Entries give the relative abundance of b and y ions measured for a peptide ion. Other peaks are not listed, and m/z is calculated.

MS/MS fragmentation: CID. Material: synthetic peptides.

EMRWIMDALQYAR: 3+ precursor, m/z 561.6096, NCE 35
175.119 3 <y1>
246.156 11 <y2>
269.143 7 <y4++>
325.685 12 <y5++>
358.681 2 <b5++>
361.203 3 <y6++>
409.219 60 <y3>
417.191 2 <b3>
418.717 7 <y7++>
424.201 7 <b6++>
481.715 4 <b7++>
484.237 10 <y8++>
517.233 24 <b8++>
537.278 100 <y4>
540.779 5 <y9++>
573.775 32 <b9++>
603.271 2 <b4>
633.819 3 <y10++>
637.805 30 <b10++>
650.362 32 <y5>
711.869 4 <y11++>
716.355 9 <b5>
719.336 16 <b11++>
721.399 10 <y6>
754.855 8 <b12++>
777.389 2 <y12++>
836.426 18 <y7>
847.395 7 <b6>
962.422 4 <b7>
967.467 4 <y8>
1033.459 10 <b8>
1146.543 3 <b9>

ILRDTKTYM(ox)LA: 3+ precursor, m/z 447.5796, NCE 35
203.139 4 <y2>
350.174 1 <y3>
364.227 2 <b6++>
422.218 4 <y7++>
496.282 1 <b8++>
498.303 7 <b4>
557.782 2 <y9++>
569.800 74 <b9++>
614.285 4 <y5>
626.342 100 <b10++>

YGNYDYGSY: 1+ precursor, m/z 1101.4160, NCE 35
335.135 6 <b3>
489.198 6 <y4>
498.198 17 <b4>
604.225 7 <y5>
613.225 69 <b5>
767.288 11 <y6>
776.289 80 <b6>
833.310 40 <b7>
881.331 6 <y7>
920.342 100 <b8>
938.353 6 <y8>

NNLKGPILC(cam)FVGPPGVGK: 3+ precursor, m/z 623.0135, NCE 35
204.134 4 <y2>
229.093 1 <b2>
277.668 2 <y6++>
303.203 1 <y3>
306.179 1 <y7++>
342.177 1 <b3>
355.713 10 <y8++>
360.224 2 <y4>
425.761 5 <b8++>
429.248 8 <y9++>
457.277 4 <y5>
470.272 20 <b4>
505.776 13 <b9++>
509.263 16 <y10++>
527.294 7 <b5>
554.330 62 <y6>
565.805 16 <y11++>
579.310 28 <b10++>
611.351 100 <y7>
657.355 38 <b12++>
670.873 6 <y13++>
699.384 36 <y14++>
705.882 3 <b13++>
710.420 30 <y8>
737.430 16 <b7>
754.408 3 <b14++>
763.432 4 <y15++>
782.919 3 <b15++>
819.974 3 <y16++>
832.453 26 <b16++>
850.515 12 <b8>
857.488 16 <y9>
860.964 6 <b17++>
876.995 3 <y17++>
1010.545 4 <b9>
1017.519 4 <y10>
1157.614 3 <b10>

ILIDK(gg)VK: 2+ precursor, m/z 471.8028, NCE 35
147.113 1 <y1>
227.175 35 <b2>
246.181 2 <y2>
340.259 4 <b3>
358.719 6 <y5++>
415.261 6 <y6++>
455.286 4 <b4>
488.319 5 <y3>
603.346 23 <y4>
697.424 3 <b5>
716.430 100 <y5>
796.493 6 <b6>
829.514 7 <y6>

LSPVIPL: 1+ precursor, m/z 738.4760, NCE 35
229.155 2 <y2>
298.176 2 <b3>
342.239 5 <y3>
397.245 10 <b4>
441.307 5 <y4>
510.329 100 <b5>
538.360 13 <y5>
607.381 22 <b6>
625.392 6 <y6>

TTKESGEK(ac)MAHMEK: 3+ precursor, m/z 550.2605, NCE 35
203.103 5 <b2>
230.624 2 <b4++>
272.631 5 <y4++>
276.155 5 <y2>
302.650 1 <b6++>
308.150 2 <y5++>
331.198 2 <b3>
367.172 2 <b7++>
373.670 5 <y6++>
407.196 16 <y3>
452.225 8 <b8++>
458.723 25 <y7++>
460.240 8 <b4>
517.745 10 <b9++>
523.244 13 <y8++>
544.255 29 <y4>
595.271 22 <y10++>
604.294 3 <b6>
615.292 30 <y5>
621.793 8 <b11++>
659.792 47 <y11++>
687.313 9 <b12++>
723.839 100 <y12++>
733.336 8 <b7>
746.332 29 <y6>
751.834 39 <b13++>
774.363 11 <y13++>
903.442 8 <b8>
916.438 4 <y7>
1034.482 1 <b9>
1105.519 2 <b10>
1189.534 1 <y10>

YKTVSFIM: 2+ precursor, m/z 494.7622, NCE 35
150.058 21 <y1>
246.644 3 <b4++>
263.142 22 <y2>
292.166 14 <b2>
363.695 3 <b6++>
393.213 2 <b3>
410.211 6 <y3>
413.231 2 <y7++>
420.237 33 <b7++>
579.314 9 <b5>
596.311 2 <y5>
697.359 15 <y6>
726.382 35 <b6>
825.454 2 <y7>
839.466 100 <b7>

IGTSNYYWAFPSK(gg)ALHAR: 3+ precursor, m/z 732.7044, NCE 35
246.156 3 <y2>
272.160 4 <b3>
284.172 2 <y5++>
359.193 1 <b4>
383.215 6 <y3>
405.241 4 <y6++>
448.757 3 <y7++>
473.235 3 <b5>
496.299 4 <y4>
497.283 57 <y8++>
567.336 8 <y5>
570.817 30 <y9++>
606.336 30 <y10++>
636.299 8 <b6>
699.375 46 <y11++>
780.907 100 <y12++>
799.362 8 <b7>
809.474 5 <y6>
815.388 5 <b13++>
850.907 4 <b14++>
862.439 59 <y13++>
896.506 5 <y7>
907.449 2 <b15++>
919.460 53 <y14++>
962.976 30 <y15++>
975.979 18 <b16++>
985.441 4 <b8>
993.559 55 <y8>
1011.497 3 <b17++>
1013.500 27 <y16++>
1042.011 57 <y17++>
1056.479 4 <b9>
1140.627 4 <y9>
1203.547 4 <b10>
1211.664 3 <y10>

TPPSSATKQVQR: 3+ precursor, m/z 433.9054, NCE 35
199.108 9 <b2>
502.778 4 <y9++>
530.305 2 <y4>
551.304 100 <y10++>
599.831 8 <y11++>

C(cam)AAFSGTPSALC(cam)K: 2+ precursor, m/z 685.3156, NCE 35
232.075 4 <b2>
303.112 36 <b3>
307.143 9 <y2>
338.178 2 <y6++>
420.228 7 <y3>
450.181 13 <b4>
491.265 7 <y4>
534.263 5 <y10++>
537.213 18 <b5>
569.782 16 <y11++>
578.297 5 <y5>
594.234 11 <b6>
605.300 4 <y12++>
675.349 100 <y6>
695.282 7 <b7>
776.397 11 <y7>
833.419 40 <y8>
879.367 5 <b9>
920.451 62 <y9>
950.404 5 <b10>
1063.488 9 <b11>
1067.519 33 <y10>
1138.556 20 <y11>
1223.518 16 <b12>

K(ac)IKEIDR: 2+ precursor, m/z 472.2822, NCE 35
175.119 31 <y1>
284.197 16 <b2>
290.146 6 <y2>
330.687 4 <y5++>
385.226 1 <b6++>
387.229 4 <y6++>
403.230 20 <y3>
412.292 3 <b3>
532.273 35 <y4>
541.334 15 <b4>
654.419 5 <b5>
660.367 100 <y5>
769.445 42 <b6>
773.452 9 <y6>

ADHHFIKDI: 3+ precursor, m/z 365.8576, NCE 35
132.102 3 <y1>
187.071 7 <b2>
231.098 6 <b4++>
247.129 3 <y2>
304.632 5 <b5++>
318.192 23 <y5++>
324.130 5 <b3>
375.224 10 <y3>
386.721 7 <y6++>
425.222 11 <b7++>
455.251 59 <y7++>
461.189 10 <b4>
482.735 100 <b8++>
488.308 8 <y4>
512.764 26 <y8++>
608.258 2 <b5>
635.376 5 <y5>
721.342 6 <b6>
772.435 2 <y6>

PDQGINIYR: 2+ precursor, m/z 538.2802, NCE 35
175.119 14 <y1>
213.087 31 <b2>
283.158 4 <y4++>
338.182 52 <y2>
339.700 21 <y5++>
341.146 42 <b3>
368.211 6 <y6++>
398.167 21 <b4>
432.240 18 <y7++>
451.266 45 <y3>
489.754 50 <y8++>
511.251 30 <b5>
565.309 100 <y4>
625.294 31 <b6>
678.393 48 <y5>
735.415 97 <y6>
738.378 23 <b7>
863.473 75 <y7>
901.441 10 <b8>
978.500 38 <y8>